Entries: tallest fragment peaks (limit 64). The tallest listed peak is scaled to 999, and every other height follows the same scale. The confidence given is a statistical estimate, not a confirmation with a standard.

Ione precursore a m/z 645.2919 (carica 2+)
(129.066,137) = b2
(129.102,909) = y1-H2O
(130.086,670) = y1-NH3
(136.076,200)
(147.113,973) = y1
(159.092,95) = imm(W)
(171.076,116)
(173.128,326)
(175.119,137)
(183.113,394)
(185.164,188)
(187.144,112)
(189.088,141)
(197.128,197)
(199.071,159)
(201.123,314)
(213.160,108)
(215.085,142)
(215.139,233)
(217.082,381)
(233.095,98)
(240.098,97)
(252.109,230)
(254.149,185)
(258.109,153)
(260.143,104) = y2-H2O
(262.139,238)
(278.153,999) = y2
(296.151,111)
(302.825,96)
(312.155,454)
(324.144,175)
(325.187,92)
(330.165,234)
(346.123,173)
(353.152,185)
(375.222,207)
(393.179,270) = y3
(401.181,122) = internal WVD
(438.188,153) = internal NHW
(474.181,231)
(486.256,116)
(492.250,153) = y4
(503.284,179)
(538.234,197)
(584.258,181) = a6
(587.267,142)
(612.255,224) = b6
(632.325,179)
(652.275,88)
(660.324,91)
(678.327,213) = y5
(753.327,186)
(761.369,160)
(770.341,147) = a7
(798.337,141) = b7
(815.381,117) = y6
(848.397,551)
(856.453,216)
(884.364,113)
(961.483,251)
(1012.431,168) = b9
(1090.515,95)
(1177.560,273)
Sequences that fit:
#1 GAMTNHWVDMK: 99%
Mods: none
Molecular formula: C55H84N16O16S2
Calculated monoisotopic mass: 1288.5693 Da
Precursor error: -0.0 ppm
Intensity explained: 39%
Cleavages seen: 7 of 10
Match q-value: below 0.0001
From protein: Formate dehydrogenase-O, major subunit (fdoG, B4F0S4)
Residues: 210-220
Order not shown by the fragments: G1-A2, M3-N5
Likely interfering peptide: ISELSEEQIDK (2+, m/z 645.82): b2 (201.123), y2 (262.139), b3 (330.165), y3 (375.222), y4 (503.284), y5 (632.325), y6 (761.369), y7 (848.397), y8 (961.483), y10 (1177.560)

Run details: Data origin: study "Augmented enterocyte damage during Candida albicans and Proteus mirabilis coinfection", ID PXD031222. The study's record names Candida albicans and Proteus mirabilis HI4320. The proteins were cleaved with trypsin. Spectrometer: Q Exactive HF.